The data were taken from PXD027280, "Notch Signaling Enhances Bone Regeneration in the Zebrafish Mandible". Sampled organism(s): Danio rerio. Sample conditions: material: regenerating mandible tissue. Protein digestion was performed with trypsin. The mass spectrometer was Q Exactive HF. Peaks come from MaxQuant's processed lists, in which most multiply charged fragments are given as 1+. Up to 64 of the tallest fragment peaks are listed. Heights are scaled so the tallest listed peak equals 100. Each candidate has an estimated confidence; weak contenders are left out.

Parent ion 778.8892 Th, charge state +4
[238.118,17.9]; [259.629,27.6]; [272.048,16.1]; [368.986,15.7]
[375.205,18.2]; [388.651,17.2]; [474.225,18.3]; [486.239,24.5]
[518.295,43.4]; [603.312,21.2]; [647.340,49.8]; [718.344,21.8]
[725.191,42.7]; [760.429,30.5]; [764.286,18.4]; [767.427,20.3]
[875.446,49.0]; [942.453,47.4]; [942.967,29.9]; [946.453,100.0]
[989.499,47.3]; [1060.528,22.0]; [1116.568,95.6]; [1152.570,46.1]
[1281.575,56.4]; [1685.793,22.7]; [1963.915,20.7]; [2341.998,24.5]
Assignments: 518.295 [y4], 647.340 [y5], 760.429 [y6], 875.446 [y7], 989.499 [y8], 1152.570 [y9], 1281.575 [y10], 1685.793 [y14], 942.453 [y16²⁺], 718.344 [b7], 946.453 [b9], 1116.568 [b11], 486.239 [y8-H2O²⁺], 238.118 [b3-H2O], 767.427 [b8-CH4SO], 603.312 [int. PTGFTV]
Putative peptide: SPATM(ox)TILDIGIPTGFTVEYNDLEELTR 90%
Chemical formula: C137H218N32O48S
Calculated mass: 3111.5322 Da
Bond coverage: 12 of 27
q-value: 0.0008
Protein match: Complement C3a.1 precursor (c3a.1, A0A8M1P7C1)
Position in protein: 1378-1405